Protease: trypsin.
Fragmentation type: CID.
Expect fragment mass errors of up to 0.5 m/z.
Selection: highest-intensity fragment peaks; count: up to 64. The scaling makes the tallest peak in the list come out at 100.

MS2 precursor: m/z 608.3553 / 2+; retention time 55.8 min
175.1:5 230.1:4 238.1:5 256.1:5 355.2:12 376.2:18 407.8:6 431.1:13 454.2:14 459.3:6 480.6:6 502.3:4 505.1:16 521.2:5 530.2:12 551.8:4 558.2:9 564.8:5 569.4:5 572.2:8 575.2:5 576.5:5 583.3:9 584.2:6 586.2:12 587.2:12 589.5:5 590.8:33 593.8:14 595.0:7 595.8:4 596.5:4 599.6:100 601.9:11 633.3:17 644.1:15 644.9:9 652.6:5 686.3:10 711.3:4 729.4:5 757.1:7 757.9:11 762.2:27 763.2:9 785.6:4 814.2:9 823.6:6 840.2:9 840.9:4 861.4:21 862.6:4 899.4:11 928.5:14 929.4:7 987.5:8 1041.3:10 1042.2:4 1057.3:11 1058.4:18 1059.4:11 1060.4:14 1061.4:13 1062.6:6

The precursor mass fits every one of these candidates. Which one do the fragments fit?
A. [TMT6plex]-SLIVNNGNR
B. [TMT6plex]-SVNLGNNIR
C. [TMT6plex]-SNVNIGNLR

The answer is C. Matching b and y ions: 4 for A, 7 for B and 14 for C.

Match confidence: firm
Matched peaks: precursor-H2O^2 at 599.6 | b7 at 928.5 | b2 at 431.1 | b3 at 530.2 | y8 at 899.4 | y6 at 686.3 | b7 isotope at 929.4 | y4 at 459.3 | a5 at 729.4 | y1 at 175.1 | y4^2 at 230.1 | a3 at 502.3